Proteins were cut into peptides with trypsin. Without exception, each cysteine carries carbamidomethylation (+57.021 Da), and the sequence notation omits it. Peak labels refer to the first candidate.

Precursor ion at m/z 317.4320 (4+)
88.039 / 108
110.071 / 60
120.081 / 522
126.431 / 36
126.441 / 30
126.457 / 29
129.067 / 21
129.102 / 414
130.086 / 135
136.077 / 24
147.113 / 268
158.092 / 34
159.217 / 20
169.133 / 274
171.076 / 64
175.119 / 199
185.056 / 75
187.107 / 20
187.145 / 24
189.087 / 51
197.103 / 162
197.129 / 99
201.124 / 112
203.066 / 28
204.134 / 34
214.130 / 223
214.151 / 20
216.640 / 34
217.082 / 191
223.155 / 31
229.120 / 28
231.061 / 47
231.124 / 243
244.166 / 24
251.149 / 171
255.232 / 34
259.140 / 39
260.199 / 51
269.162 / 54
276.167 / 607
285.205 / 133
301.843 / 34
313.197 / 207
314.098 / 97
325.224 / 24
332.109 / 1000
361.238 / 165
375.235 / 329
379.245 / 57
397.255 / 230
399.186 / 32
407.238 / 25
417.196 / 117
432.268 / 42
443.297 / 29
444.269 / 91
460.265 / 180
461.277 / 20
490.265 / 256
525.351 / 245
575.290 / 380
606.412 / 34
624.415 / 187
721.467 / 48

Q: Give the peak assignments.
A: y1 (147.113) | y2 (260.199) | y3 (397.255) | y4 (525.351) | y5 (624.415) | y6 (721.467) | y6^2 (361.238) | b2 (217.082) | b3 (332.109) | y1-H2O (129.102) | y1-NH3 (130.086) | y3-H2O (379.245) | b3-H2O (314.098) | a2 (189.087) | int(PVK) (325.224) | D immonium (88.039) | H immonium (110.071)

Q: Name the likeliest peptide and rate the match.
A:
  TDDLTPVKHLK	99%